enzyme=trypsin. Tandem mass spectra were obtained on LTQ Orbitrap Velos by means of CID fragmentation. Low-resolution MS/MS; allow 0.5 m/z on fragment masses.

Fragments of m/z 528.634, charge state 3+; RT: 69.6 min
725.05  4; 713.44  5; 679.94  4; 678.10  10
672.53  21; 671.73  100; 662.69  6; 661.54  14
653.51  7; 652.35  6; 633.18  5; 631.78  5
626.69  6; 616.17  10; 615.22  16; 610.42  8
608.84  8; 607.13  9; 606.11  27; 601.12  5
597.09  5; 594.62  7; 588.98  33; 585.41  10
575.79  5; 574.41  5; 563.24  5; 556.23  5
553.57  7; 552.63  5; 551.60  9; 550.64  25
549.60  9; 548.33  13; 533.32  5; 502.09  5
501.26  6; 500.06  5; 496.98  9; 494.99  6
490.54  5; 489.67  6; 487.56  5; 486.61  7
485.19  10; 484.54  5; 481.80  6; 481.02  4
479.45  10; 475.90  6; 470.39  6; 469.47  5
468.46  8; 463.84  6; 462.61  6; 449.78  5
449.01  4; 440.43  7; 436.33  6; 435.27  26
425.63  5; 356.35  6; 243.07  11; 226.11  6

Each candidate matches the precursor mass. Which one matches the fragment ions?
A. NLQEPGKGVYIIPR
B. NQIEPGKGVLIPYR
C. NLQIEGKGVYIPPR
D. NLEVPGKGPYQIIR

B: NQIEPGKGVLIPYR.

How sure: firm
Fragment ions: 435.27 -> y3, 548.33 -> y4, 661.54 -> y5, 550.64 -> y10(2+), 671.73 -> y12(2+), 243.07 -> b2, 485.19 -> b4, 226.11 -> b2-17, 436.33 -> y3+i, 662.69 -> y5+i